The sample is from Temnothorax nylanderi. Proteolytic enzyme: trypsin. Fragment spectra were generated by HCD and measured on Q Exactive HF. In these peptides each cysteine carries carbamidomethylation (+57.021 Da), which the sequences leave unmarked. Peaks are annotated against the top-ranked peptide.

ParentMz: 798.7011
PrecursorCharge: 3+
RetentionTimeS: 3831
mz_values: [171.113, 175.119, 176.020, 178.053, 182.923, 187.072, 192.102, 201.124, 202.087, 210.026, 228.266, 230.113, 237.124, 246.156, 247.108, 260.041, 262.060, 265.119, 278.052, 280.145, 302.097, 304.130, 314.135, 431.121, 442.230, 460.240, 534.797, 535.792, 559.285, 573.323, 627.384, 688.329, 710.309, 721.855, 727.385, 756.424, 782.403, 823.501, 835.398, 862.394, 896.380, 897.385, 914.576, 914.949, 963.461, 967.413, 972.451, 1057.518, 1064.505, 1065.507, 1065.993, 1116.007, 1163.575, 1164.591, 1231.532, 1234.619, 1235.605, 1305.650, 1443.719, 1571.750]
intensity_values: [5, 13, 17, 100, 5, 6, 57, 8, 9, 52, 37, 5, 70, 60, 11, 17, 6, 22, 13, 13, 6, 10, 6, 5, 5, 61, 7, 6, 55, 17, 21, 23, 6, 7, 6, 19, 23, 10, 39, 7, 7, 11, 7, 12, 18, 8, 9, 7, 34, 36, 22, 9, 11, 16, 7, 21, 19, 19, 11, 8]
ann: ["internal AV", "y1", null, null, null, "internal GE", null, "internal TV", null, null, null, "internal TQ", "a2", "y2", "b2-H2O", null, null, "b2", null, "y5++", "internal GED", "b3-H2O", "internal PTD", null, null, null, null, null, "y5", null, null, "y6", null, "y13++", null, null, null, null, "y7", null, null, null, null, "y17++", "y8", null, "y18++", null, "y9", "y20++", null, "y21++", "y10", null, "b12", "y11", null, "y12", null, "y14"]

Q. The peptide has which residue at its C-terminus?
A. Arginine, written R.

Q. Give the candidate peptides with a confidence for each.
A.
#1 YTGEDGTVEHAAVTQFEPTDAR (very strong, 99%)

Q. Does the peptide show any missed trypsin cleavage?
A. Count: 0.